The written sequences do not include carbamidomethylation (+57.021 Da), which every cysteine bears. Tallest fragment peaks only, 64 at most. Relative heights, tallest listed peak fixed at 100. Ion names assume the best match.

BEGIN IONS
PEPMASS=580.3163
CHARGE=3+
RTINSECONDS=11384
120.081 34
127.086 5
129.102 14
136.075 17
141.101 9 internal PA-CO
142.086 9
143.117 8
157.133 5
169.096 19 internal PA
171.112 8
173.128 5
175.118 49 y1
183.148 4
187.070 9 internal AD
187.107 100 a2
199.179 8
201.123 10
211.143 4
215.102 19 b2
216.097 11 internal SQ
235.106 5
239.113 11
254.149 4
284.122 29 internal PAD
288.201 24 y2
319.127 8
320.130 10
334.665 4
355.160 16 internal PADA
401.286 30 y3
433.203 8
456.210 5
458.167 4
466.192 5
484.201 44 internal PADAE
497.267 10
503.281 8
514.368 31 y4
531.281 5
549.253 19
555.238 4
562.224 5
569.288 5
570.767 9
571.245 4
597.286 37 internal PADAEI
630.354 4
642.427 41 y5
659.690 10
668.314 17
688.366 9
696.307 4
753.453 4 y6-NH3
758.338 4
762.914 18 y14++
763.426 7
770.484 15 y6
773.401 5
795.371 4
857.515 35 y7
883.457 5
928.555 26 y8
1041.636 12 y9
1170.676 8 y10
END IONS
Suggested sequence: DVPADAEIASQQLLIR (very high, 99%)
Modifications: none; Chemical formula: C75H127N21O26; Share of listed intensity explained: 64%; Bonds covered: 11 of 15; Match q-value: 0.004; Order taken from the database: D1-V2, P3-A6

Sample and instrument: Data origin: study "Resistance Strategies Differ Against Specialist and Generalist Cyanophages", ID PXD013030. Sample details: organism: Synechococcus; treatment: cyanophage infection. Peptides were generated by digestion with trypsin. How were the spectra acquired? On Q Exactive, using HCD.